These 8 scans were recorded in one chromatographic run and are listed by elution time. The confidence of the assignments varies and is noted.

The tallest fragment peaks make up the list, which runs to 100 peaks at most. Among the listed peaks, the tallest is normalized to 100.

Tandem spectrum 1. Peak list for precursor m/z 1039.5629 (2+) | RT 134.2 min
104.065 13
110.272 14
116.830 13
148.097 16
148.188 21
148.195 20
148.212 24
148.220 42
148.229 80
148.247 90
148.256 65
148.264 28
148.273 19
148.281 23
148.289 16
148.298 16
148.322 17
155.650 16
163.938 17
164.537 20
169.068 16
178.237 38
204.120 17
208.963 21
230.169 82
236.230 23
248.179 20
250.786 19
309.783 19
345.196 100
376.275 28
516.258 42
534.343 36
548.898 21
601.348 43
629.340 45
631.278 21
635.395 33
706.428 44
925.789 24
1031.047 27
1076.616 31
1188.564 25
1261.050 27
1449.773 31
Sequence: (+229.16)-N(+0.98)GNLPEFGEAIATASK(+229.16)
How sure: 98%
Alternatives: none in contention
Mods: a TMT 6/10/11-plex tag on the N-terminus, deamidation on N1 and a TMT 6/10/11-plex tag on K16 | Organism: Felis catus | Observed mass: 2077.111 Da
What each peak is:
* 230.169 = whole tag
* 345.196 = b1
* 376.275 = y1
* 516.258 = b3
* 534.343 = y3
* 601.348 = a4
* 629.340 = b4
* 635.395 = y4
* 706.428 = y5
* 1031.047 = precursor-17^2
* 1076.616 = y9
* 1188.564 = b9
* 1449.773 = y12

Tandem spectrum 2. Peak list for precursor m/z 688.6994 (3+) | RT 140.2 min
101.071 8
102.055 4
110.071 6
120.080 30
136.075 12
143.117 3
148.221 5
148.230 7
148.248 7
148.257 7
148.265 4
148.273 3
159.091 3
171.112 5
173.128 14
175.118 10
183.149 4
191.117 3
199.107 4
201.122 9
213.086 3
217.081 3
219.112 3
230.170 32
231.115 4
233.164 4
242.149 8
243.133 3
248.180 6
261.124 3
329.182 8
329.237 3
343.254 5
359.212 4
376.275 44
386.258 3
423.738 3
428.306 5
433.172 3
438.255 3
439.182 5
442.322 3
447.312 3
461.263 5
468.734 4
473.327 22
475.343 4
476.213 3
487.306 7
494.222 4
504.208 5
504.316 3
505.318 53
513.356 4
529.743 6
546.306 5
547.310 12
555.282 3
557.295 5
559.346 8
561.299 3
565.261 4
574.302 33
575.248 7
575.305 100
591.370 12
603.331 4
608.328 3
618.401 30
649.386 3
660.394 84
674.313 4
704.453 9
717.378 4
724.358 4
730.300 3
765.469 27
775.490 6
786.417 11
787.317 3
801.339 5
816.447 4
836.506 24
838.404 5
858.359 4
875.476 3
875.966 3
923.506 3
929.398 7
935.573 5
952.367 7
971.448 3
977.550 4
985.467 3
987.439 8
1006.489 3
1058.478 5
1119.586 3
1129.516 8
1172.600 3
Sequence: TVQPEPDYGAAVAFLEK(+229.16)
How sure: 99%
Alternatives: none in contention
Mods: a TMT 6/10/11-plex tag on K17 | Organism: Felis catus | Observed mass: 2063.076 Da
What each peak is:
* 101.071 = immonium Q
* 102.055 = immonium E
* 120.080 = immonium F
* 136.075 = immonium Y
* 173.128 = a2
* 201.122 = b2
* 230.170 = whole tag
* 242.149 = AAV internal
* 329.182 = b3
* 376.275 = y1
* 433.172 = PDYG internal
* 439.182 = PEPD internal
* 487.306 = y2-18
* 504.208 = PDYGA internal
* 505.318 = y2
* 575.248 = PDYGAA internal
* 618.401 = y3
* 765.469 = y4
* 836.506 = y5
* 935.573 = y6
* 987.439 = b9
* 1058.478 = b10
* 1129.516 = b11

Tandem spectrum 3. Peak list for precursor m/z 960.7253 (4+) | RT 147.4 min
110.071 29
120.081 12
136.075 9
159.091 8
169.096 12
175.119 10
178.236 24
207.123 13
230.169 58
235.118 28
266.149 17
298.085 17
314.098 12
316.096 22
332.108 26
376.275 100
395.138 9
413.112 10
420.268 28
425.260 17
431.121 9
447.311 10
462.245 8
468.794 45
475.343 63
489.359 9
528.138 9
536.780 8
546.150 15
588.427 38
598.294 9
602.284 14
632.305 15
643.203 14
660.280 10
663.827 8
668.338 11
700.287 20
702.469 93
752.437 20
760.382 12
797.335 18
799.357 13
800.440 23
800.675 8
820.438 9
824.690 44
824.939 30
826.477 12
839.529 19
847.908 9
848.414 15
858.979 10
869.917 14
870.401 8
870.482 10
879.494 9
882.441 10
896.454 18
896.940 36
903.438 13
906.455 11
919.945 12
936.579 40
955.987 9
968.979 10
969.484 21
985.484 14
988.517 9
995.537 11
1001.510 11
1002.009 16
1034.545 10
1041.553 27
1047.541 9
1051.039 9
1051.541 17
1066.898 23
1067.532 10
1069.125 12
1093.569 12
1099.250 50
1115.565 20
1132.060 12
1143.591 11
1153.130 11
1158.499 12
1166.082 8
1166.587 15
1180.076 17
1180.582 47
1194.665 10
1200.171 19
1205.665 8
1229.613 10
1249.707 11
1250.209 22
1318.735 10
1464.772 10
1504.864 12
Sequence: (+229.16)-C(+57.02)EEAGC(+57.02)EGLLRPHVVWFGENLDPAILEEVDR selected as M+1
How sure: 30%
Alternatives: none in contention
Observed mass: 3838.872 Da (M+1 peak)
What each peak is:
* 110.071 = immonium H
* 120.081 = immonium F
* 159.091 = immonium W
* 175.119 = y1
* 230.169 = whole tag
* 760.382 = y6
* 869.917 = b13^2
* 955.987 = precursor-18^4
* 968.979 = b15^2
* 969.484 = b15^2 iso1
* 1001.510 = y17^2
* 1002.009 = y17^2 iso1
* 1041.553 = y9
* 1051.039 = y18^2
* 1051.541 = y18^2 iso1

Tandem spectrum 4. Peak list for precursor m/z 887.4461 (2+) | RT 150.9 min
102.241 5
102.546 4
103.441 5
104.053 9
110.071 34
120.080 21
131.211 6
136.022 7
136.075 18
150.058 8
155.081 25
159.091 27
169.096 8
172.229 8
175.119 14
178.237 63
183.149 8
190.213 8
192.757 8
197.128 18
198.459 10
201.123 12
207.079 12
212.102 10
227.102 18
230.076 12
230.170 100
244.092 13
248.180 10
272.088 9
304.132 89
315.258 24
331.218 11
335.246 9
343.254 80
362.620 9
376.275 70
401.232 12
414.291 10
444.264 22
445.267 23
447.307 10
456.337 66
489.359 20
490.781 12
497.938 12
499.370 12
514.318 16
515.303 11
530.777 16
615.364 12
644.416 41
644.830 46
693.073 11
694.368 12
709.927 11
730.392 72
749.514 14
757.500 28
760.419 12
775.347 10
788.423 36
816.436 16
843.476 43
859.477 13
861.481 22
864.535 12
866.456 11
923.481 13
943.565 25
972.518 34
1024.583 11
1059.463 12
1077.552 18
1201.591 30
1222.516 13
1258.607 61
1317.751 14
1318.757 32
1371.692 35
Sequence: (+229.16)-GNLTDLENN(+0.98)GIVPGM
How sure: 90%
Alternatives: (+229.16)-GNLTDLEN(+0.98)NGIVPGM, probability 5%
The site of the modification is ambiguous.
Mods: a TMT 6/10/11-plex tag on the N-terminus and deamidation on N9 | Organism: Felis catus | Observed mass: 1772.878 Da
What each peak is for the first candidate:
* 104.053 = immonium M
* 150.058 = y1
* 207.079 = y2
* 230.170 = whole tag
* 304.132 = y3
* 401.232 = b2
* 514.318 = b3
* 615.364 = b4
* 730.392 = b5
* 843.476 = b6
* 972.518 = b7
* 1201.591 = b9
* 1258.607 = b10
* 1371.692 = b11

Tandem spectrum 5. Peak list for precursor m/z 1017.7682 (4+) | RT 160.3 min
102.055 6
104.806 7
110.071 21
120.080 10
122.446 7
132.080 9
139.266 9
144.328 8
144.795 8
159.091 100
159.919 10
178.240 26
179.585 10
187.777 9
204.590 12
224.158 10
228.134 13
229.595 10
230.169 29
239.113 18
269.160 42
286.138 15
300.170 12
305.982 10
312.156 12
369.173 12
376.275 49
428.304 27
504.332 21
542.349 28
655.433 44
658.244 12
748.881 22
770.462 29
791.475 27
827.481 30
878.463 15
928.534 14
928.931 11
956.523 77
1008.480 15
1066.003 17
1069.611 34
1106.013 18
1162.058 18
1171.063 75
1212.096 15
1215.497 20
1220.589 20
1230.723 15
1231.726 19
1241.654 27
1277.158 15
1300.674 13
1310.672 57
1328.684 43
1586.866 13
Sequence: (+229.16)-VVNLN(+0.98)GELGDSWIVPLDNLTK(+229.16)DDLDEEEDTHL selected as M+1
How sure: 90%
Alternatives: none in contention
Mods: a TMT 6/10/11-plex tag on the N-terminus, deamidation on N5 and a TMT 6/10/11-plex tag on K21 | Organism: Felis catus | Observed mass: 4067.044 Da (M+1 peak)
What each peak is:
* 102.055 = immonium E
* 110.071 = immonium H
* 159.091 = immonium W
* 228.134 = NL internal
* 230.169 = whole tag
* 239.113 = TH internal
* 269.160 = y2
* 286.138 = LN(+0.98)G internal
* 300.170 = WI internal
* 428.304 = b2
* 542.349 = b3
* 655.433 = b4
* 770.462 = b5
* 827.481 = b6
* 928.534 = a7
* 956.523 = b7
* 1008.480 = y15^2
* 1066.003 = y16^2
* 1069.611 = b8
* 1162.058 = y18-18^2
* 1171.063 = y18^2
* 1212.096 = y19-17^2
* 1215.497 = y10
* 1220.589 = y19^2
* 1241.654 = b10
* 1310.672 = b11-18
* 1328.684 = b11

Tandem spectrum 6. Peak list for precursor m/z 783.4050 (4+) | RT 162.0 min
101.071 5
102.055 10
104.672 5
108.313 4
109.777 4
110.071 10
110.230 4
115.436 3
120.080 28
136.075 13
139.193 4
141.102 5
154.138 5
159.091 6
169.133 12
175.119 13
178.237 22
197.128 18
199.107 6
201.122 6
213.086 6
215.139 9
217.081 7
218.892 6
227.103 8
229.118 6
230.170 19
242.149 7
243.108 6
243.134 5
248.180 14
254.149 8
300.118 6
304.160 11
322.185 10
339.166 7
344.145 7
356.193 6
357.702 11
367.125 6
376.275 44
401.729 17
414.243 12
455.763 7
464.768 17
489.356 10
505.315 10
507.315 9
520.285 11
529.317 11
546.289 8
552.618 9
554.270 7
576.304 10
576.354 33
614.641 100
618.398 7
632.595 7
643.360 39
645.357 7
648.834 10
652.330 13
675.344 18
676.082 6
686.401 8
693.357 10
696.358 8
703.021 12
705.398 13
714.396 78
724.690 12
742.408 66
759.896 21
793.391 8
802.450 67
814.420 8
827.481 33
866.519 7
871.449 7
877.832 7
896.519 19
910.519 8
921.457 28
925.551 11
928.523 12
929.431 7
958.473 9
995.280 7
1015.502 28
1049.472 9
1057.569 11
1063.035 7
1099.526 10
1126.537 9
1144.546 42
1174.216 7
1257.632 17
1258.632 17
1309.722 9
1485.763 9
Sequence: (+229.16)-ADLNAITESSTALQN(+0.98)LIEGSEPVLEER selected as M+1
How sure: 70%
Alternatives: (+229.16)-ADLNAITESSTALQ(+0.98)NLIEGSEPVLEER selected as M+1, probability 15%
Organism: Felis catus | Observed mass: 3129.591 Da (M+1 peak)
What each peak is for the first candidate:
* 101.071 = immonium Q
* 102.055 = immonium E
* 175.119 = y1
* 230.170 = whole tag
* 304.160 = y2
* 529.317 = b3
* 546.289 = y4
* 643.360 = b4
* 645.357 = y5
* 686.401 = a5
* 714.396 = b5
* 742.408 = y6
* 827.481 = b6
* 871.449 = y7
* 910.519 = b7-18
* 928.523 = b7
* 958.473 = y8
* 1015.502 = y9
* 1057.569 = b8
* 1126.537 = y10-18
* 1144.546 = y10
* 1257.632 = y11
* 1258.632 = y11 iso1

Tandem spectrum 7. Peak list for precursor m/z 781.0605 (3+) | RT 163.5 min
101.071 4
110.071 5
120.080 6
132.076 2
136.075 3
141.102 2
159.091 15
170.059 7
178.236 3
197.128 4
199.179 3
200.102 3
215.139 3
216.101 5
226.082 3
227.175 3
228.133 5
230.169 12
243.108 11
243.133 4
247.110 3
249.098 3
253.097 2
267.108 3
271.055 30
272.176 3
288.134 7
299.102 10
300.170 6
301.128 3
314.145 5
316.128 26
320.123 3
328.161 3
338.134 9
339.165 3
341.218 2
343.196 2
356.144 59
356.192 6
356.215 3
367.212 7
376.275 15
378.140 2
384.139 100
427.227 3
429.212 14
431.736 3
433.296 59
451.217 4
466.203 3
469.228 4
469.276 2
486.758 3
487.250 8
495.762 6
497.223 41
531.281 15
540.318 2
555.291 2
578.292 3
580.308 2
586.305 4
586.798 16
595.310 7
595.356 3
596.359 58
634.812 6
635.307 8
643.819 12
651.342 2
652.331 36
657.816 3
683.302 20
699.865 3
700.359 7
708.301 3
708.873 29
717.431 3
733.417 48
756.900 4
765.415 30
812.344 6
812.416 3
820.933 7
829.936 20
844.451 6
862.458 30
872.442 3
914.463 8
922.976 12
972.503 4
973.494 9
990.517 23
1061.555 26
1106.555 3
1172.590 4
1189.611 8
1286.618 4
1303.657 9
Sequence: no confident match
Observed mass: 2340.160 Da

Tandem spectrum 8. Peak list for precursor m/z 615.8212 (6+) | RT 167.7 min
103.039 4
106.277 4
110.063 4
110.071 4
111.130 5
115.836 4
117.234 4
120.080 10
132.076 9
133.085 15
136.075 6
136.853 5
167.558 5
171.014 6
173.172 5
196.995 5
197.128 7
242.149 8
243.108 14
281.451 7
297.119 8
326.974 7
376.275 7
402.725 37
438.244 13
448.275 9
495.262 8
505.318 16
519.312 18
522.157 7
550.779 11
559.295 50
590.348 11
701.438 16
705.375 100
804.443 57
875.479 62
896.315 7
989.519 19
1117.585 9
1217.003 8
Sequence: (+229.16)-AFAADVANQLATDAVQIFGGSGFNTEYPVEK(+229.16) selected as M+1
How sure: 90%
Alternatives: none in contention
Mods: a TMT 6/10/11-plex tag on the N-terminus and a TMT 6/10/11-plex tag on K31 | Organism: Felis catus | Observed mass: 3688.884 Da (M+1 peak)
What each peak is:
* 120.080 = immonium F
* 136.075 = immonium Y
* 197.128 = PV internal
* 242.149 = QL internal
* 243.108 = NQ internal
* 376.275 = y1
* 448.275 = b2
* 505.318 = y2
* 519.312 = b3
* 590.348 = b4
* 701.438 = y4
* 705.375 = b5
* 804.443 = b6
* 875.479 = b7
* 989.519 = b8
* 1117.585 = b9

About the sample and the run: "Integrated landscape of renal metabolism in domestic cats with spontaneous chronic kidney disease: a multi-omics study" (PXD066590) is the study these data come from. The specimen is from Felis catus. Protease for the digest: trypsin. Mass spectrometer: Orbitrap Fusion Lumos.